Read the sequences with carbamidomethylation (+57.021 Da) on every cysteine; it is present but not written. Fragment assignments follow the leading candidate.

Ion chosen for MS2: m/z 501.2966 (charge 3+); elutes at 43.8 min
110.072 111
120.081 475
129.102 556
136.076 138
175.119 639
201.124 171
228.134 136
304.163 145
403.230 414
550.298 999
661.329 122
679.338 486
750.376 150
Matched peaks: imm. F at 120.081 | y1 at 175.119 | int. LN at 228.134 | y2 at 304.163 | y3 at 403.230 | y4 at 550.298 | y5-H2O at 661.329 | y5 at 679.338 | y6 at 750.376
Plausible peptides:
  LKAIVLNAEFVER (98%)
Mods: none
Calculated monoisotopic mass: 1500.8664 Da
Precursor error: +1.0 ppm
Share of listed intensity explained: 79%
Source protein: Phosphomannomutase/phosphoglucomutase (CCNA_02347, A0A0H3CAF5)
Position in protein: 148-160
Species: Caulobacter vibrioides

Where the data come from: Material from Caulobacter vibrioides was analysed. Recorded for this sample: strain: NA1000 derivative; material: cells; extract: anti-FLAG co-immunoprecipitation after formaldehyde crosslinking. Proteins were cut into peptides with trypsin. Recorded with HCD fragmentation (instrument: Q Exactive Plus).